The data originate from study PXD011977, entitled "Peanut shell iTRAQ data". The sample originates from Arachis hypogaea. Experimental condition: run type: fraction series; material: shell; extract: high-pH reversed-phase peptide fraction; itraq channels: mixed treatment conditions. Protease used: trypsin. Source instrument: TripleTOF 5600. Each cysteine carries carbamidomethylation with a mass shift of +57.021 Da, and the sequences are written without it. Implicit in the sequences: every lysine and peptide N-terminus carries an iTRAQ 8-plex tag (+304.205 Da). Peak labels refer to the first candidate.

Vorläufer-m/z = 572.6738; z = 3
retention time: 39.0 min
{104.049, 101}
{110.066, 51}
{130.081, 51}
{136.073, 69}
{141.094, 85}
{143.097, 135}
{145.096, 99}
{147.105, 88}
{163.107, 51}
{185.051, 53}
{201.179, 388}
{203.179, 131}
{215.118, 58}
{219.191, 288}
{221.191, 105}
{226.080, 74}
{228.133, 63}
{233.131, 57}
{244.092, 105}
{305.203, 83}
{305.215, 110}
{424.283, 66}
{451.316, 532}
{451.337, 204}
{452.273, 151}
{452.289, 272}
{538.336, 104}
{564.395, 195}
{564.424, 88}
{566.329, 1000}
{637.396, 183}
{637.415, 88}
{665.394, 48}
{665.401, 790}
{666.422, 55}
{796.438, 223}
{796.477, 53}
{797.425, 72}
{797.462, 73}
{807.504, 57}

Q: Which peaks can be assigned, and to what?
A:
- 451.32: y1 +K
- 564.40: y2 +L
- 452.27: b1 +F
- 566.33: b2 +N
- 665.39: b3 +V
- 796.44: b4 +M
- 424.28: a1
- 538.34: a2
- 637.40: a3
- 305.22: tag ion

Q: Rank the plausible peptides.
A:
#1 FNVMLNELK: 99%